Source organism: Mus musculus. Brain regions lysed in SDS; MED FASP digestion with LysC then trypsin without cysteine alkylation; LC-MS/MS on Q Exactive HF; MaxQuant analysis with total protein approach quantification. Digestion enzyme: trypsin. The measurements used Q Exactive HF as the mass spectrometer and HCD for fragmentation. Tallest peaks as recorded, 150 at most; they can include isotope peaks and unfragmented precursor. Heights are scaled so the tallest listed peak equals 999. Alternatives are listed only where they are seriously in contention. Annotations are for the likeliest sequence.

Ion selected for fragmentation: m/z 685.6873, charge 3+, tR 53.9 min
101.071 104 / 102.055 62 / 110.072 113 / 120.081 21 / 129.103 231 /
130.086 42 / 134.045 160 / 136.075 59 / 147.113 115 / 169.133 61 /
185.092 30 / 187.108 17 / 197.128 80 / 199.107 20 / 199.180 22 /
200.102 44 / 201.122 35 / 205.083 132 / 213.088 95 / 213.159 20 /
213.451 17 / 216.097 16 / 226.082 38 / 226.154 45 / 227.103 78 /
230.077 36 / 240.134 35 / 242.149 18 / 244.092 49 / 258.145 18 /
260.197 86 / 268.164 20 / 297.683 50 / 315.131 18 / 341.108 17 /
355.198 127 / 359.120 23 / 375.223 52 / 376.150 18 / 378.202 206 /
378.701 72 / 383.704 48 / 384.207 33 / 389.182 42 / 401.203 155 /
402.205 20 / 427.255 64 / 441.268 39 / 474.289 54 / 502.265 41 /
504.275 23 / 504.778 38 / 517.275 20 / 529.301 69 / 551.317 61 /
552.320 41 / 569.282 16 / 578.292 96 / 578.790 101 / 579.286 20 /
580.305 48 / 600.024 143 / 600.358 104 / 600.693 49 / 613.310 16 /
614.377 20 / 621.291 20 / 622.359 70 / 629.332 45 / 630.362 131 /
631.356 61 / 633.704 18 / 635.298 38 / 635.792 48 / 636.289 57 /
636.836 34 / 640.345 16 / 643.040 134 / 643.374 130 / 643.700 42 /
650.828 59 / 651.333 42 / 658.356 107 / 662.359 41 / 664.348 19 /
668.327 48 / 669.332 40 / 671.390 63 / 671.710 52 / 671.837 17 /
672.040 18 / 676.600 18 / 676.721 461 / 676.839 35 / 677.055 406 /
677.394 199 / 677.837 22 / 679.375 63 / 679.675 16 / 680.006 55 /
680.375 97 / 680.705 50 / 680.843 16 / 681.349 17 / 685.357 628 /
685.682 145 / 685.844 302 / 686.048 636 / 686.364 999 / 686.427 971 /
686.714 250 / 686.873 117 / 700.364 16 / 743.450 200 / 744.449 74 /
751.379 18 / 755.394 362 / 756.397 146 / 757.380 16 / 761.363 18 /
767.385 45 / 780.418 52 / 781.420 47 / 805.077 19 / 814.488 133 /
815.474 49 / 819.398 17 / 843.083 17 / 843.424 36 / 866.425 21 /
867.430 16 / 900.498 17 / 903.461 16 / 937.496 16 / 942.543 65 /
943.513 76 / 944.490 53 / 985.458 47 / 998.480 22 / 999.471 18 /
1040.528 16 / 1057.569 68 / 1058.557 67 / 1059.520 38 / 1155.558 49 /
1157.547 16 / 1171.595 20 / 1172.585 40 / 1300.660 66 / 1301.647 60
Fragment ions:
134.045 → y(1) +D
205.083 → y(2) +A
401.203 → y(4) +PV
529.301 → y(5) +K
755.394 → y(7) +PE
378.202 → y(7)^2+
998.480 → y(9) +NE
621.291 → y(11)^2+ +QD
226.154 → b(2) +KP
517.275 → b(4) +YQ
630.362 → b(5) +L
743.450 → b(6) +I
814.488 → b(7) +A
942.543 → b(8) +Q
1057.569 → b(9) +D
1171.595 → b(10) +N
1300.660 → b(11) +E
650.828 → b(11)^2+
866.425 → y(8)-18
761.363 → y(14)-17^2+
1040.528 → b(9)-17
819.398 → b(14)-17^2+
679.675 → prec-18^3+
680.006 → prec-17^3+
685.682 → prec^3+
268.164 → PVA internal
315.131 → AQD internal
341.108 → DNE-18 internal
355.198 → PEK internal
359.120 → DNE internal
389.182 → PYQ internal
502.265 → PYQL internal
551.317 → PEKPV internal
622.359 → PEKPVA internal
101.071 → imm Q
102.055 → imm E
136.075 → imm Y
378.701 → y(7)^2+ iso1
402.205 → y(4) iso1
552.320 → PEKPV internal iso1
651.333 → b(11)^2+ iso1
744.449 → b(6) iso1
756.397 → y(7) iso1
867.430 → y(8)-18 iso1
Suggested sequence: KPYQLIAQDNEPEKPVAD
Match probability: 99%
Modifications: none
Formula: C91H143N23O31
Calculated monoisotopic mass: 2054.0320 Da
Mass error: +3.9 ppm
Backbone bonds with an ion: 13 of 17
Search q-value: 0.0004
Protein: Excitatory amino acid transporter 1 (Slc1a3, P56564)
Species: Mus musculus
Measured neutral mass: 2054.040 Da
Termini: one end was not made by the enzyme
Residues whose order the peaks leave open: K1-P2, Y3-Q4, P12-E13, P15-V16